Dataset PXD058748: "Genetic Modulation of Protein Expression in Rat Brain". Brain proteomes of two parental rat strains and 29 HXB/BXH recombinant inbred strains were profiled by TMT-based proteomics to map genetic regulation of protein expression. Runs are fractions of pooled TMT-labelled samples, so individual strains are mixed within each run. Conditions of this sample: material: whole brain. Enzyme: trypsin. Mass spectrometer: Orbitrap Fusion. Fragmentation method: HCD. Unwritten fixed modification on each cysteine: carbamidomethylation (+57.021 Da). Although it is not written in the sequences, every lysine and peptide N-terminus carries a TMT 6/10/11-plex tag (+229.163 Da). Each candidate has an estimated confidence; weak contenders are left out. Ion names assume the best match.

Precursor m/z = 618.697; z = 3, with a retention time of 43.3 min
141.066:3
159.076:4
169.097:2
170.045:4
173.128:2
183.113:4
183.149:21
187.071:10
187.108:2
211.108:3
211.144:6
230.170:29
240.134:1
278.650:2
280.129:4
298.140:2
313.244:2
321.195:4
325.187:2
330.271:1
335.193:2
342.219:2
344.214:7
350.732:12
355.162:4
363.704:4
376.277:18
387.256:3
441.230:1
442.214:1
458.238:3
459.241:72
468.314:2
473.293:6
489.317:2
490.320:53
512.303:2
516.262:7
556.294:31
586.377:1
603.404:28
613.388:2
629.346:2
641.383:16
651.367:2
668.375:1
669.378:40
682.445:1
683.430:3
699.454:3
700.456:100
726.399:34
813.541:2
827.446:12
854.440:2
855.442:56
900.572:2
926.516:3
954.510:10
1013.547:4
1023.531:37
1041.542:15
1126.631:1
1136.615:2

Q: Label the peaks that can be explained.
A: int(GE-CO) (159.076), int(VS-H2O) (169.097), int(PI-CO) (183.149), int(GE) (187.071), int(VS) (187.108), int(PI) (211.144), whole tag (230.170), int(PLN) (325.187), y4-NH3(2+) (342.219), b1 (344.214), y4(2+) (350.732), y1 (376.277), b2-H2O (441.230), b2-NH3 (442.214), b2 (459.241), y2-NH3 (473.293), y2 (490.320), b3 (556.294), y3-NH3 (586.377), y3 (603.404), y10-NH3(2+) (641.383), b4-H2O (651.367), b4 (669.378), y4-H2O (682.445), y4-NH3 (683.430), y4 (700.456), b5 (726.399), y5 (813.541), a6 (827.446), b6 (855.442), y6 (900.572), a7 (926.516), b7 (954.510), a8 (1013.547), b8-H2O (1023.531), b8 (1041.542), b9-H2O (1136.615)

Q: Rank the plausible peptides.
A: NDPIGEVSIPLNK - 0.99

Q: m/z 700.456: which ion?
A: It is y4 at m/z 700.456: the last 4 residues (PLNK), charge 1+.

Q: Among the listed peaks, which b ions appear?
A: b1, b2, b3, b4, b5, b6, b7 and b8.

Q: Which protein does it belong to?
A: Synaptotagmin-7 (Syt7, Q62747), residues 232 to 244.